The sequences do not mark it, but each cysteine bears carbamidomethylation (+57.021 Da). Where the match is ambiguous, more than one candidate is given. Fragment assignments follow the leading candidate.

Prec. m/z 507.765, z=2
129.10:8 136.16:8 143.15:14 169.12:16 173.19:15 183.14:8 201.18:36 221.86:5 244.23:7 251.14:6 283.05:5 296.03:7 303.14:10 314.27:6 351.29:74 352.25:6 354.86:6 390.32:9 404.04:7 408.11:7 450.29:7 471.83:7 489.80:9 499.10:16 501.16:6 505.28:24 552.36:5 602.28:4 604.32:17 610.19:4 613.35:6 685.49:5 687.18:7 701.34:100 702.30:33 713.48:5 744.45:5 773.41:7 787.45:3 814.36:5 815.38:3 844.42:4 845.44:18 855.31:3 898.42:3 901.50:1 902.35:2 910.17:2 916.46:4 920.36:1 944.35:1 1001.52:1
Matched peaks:
mz,ion
173.19,a2
183.14,b2-H2O
201.18,b2
303.14,y3
314.27,b3
351.29,y7++
390.32,y4
499.10,p-H2O++
505.28,y5
604.32,y6
701.34,y7
702.30,y7 M+1
814.36,y8
815.38,y8 M+1
Candidate: EALPVDSAGR
Probability: 0.99
PTMs: none
Share of listed intensity explained: 62%
Bonds covered: 6 of 9
From protein: Protein ABHD14A (abhd14a, Q1LV46)
Position in protein: 79-88
Species: Danio rerio
Neutral mass: 1013.515 Da
Order not shown by the fragments: E1-A2, A8-R10

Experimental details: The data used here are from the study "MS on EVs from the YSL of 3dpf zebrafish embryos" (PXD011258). Species: Danio rerio. Experimental condition: material: extracellular vesicles. enzyme=trypsin. MS2 spectra: HCD, acquired on LTQ Orbitrap. MS2 resolution: low (0.5 m/z tolerance).